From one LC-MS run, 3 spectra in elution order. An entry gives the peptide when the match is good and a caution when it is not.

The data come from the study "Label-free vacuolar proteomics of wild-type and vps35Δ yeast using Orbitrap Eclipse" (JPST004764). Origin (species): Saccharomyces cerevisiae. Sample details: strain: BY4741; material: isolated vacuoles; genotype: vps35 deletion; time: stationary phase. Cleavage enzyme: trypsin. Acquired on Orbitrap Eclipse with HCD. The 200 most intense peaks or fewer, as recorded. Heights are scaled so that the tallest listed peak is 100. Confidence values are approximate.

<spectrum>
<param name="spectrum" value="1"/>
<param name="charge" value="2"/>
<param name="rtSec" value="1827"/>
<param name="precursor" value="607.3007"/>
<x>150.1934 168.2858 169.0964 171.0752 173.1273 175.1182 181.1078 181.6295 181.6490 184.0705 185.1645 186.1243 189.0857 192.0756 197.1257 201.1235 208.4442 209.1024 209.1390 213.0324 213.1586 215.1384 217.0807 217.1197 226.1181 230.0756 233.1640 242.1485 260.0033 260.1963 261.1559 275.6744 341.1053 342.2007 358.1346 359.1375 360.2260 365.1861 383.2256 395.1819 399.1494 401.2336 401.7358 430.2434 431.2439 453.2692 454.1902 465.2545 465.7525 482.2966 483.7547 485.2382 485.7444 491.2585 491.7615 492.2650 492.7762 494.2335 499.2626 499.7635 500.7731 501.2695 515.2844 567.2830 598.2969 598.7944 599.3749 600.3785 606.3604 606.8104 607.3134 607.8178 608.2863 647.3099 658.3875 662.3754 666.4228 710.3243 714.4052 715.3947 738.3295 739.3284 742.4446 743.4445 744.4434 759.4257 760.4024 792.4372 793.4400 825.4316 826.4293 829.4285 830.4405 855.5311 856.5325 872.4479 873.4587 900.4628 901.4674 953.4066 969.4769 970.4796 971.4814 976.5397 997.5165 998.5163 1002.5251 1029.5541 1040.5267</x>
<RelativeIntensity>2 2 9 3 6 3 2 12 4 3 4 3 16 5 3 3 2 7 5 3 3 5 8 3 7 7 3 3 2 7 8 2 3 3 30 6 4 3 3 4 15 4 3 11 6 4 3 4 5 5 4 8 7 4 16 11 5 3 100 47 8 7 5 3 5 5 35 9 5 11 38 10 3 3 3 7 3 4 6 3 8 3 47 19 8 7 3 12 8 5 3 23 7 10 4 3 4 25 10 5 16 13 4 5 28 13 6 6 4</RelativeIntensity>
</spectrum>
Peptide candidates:
- DTPADDPELLK [fairly high, 90%]
Measured neutral mass: 1212.587 Da
Annotation: 499.2626 y(9)++, 499.7635 y(9)++ iso1, 599.3749 y(5), 997.5165 y(9), 900.4628 y(8), 829.4285 y(7), 189.0857 a(2), 399.1494 PADD internal, 998.5163 y(9) iso1, 901.4674 y(8) iso1, 600.3785 y(5) iso1, 217.0807 b(2), 260.1963 y(2), 714.4052 y(6), 598.7944 prec-H2O++ iso1, 598.2969 prec-H2O++, 453.2692 PELL internal

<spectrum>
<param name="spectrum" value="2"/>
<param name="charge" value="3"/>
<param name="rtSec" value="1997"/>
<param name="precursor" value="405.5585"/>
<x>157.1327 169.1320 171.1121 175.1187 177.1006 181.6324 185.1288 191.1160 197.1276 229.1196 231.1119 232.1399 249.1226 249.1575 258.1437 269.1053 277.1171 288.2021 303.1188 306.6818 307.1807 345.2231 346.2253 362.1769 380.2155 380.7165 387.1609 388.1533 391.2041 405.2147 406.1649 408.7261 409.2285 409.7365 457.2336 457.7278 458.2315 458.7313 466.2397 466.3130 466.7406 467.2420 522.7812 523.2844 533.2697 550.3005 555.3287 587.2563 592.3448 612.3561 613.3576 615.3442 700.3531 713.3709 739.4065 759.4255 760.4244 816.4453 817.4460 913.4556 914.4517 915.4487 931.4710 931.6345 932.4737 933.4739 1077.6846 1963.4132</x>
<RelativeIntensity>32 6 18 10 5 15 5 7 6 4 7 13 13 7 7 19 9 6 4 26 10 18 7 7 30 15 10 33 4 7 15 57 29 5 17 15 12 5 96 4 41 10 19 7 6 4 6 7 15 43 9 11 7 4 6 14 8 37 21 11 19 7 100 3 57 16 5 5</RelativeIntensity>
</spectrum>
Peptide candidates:
- LGIDEAWRVR [low, 50%]
Measured neutral mass: 1213.654 Da
Annotation: 931.4710 y(7), 466.2397 y(7)++, 408.7261 y(6)++, 932.4737 y(7) iso1, 466.7406 y(7)++ iso1, 816.4453 y(6), 409.2285 y(6)++ iso1, 817.4460 y(6) iso1, 522.7812 y(8)++, 914.4517 y(7)-NH3, 171.1121 b(2), 457.2336 y(7)-H2O++, 933.4739 y(7) iso2, 457.7278 y(7)-NH3++, 458.2315 y(7)-NH3++ iso1, 913.4556 y(7)-H2O, 175.1187 y(1), 467.2420 y(7)++ iso2, 915.4487 y(7)-NH3 iso1, 523.2844 y(8)++ iso1, 458.7313 y(7)-NH3++ iso2, 229.1196 ID internal

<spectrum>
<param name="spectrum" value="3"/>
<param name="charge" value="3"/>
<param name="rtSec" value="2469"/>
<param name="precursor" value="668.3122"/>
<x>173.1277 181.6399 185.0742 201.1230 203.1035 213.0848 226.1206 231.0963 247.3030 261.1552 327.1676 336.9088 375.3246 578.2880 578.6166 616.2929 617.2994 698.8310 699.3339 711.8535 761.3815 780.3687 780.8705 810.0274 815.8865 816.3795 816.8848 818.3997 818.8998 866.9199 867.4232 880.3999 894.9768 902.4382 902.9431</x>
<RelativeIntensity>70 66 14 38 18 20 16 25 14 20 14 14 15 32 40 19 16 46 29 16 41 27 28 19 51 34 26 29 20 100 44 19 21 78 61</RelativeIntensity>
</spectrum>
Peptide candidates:
- AATEAYFQEHNYFGLNK [fairly high, 90%]
Measured neutral mass: 2001.915 Da
Annotation: 815.8865 y(13)++, 698.8310 y(11)++, 699.3339 y(11)++ iso1, 780.8705 y(12)++ iso1, 780.3687 y(12)++, 261.1552 y(2), 880.3999 y(14)++, 616.2929 y(10)-H2O++, 226.1206 b(3)-H2O